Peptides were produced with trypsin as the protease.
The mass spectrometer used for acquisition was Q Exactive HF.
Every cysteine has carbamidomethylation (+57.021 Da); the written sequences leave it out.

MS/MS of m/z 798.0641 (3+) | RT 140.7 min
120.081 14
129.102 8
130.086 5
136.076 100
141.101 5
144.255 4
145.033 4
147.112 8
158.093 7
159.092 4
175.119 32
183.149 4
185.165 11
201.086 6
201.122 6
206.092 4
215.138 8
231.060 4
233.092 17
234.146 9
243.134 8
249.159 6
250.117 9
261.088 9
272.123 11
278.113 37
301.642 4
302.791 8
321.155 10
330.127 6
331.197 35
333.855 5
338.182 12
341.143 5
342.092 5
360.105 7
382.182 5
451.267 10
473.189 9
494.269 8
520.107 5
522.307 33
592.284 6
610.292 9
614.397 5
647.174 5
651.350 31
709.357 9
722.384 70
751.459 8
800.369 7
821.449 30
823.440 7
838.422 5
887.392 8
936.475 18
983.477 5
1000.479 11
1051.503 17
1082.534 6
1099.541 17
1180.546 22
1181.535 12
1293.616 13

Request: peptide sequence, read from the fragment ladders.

The precursor, m/z 798.0641 with charge state 3+, has neutral mass 2391.170 Da.

For the y series, read from the C-terminus and start from water plus a proton (19.018):
y1 175.119: +156.101 = R
y2 338.182: +163.063 = Y
y3 451.267: +113.085 = L/I
y4 522.307: +71.040 = A
y5 651.350: +129.043 = E
y6 722.384: +71.034 = A
y7 821.449: +99.065 = V
y8 936.475: +115.026 = D
y9 1051.503: +115.028 = D
y10 1180.546: +129.043 = E
y11 1293.616: +113.070 = L/I
What is left from the last y ion to MH+: 1098.56 = residues left unassigned

The b-ion series, read from the N-terminus, with a start of 1.007 (one proton):
b2 278.113: +277.106 = a gap that may be N + Y (this step gives no order)
b ion 800.369: +522.256 = residues left unassigned
b ion 887.392: +87.023 = S
b ion 1000.479: +113.087 = L/I
b ion 1099.541: +99.062 = V

Partial sequence: <gap 277.106><gap 522.256>SLVLEDDVAEALYR. Each L may be isoleucine.

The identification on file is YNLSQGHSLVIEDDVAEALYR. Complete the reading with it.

277.106: YN, 277.106 by calculation
522.256: LSQGH, 522.255 by calculation
Its calculated mass is 2391.171 Da, and the precursor gives 2391.170.

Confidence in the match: 0.99
Fragment ions:
- 175.119: y1
- 338.182: y2
- 451.267: y3
- 522.307: y4
- 651.350: y5
- 722.384: y6
- 821.449: y7
- 936.475: y8
- 1051.503: y9
- 1180.546: y10
- 1293.616: y11
- 278.113: b2
- 800.369: b7
- 887.392: b8
- 1000.479: b9
- 1099.541: b10
- 158.093: y1-NH3
- 321.155: y2-NH3
- 261.088: b2-NH3
- 1082.534: b10-NH3
- 250.117: a2
- 201.086: int AE
- 201.122: int LS
- 215.138: int IE-CO
- 231.060: int DD
- 243.134: int IE
- 272.123: int AEA
- 330.127: int DDV
- 342.092: int EDD-H2O
- 360.105: int EDD
- 473.189: int IEDD
- 136.076: immonium Y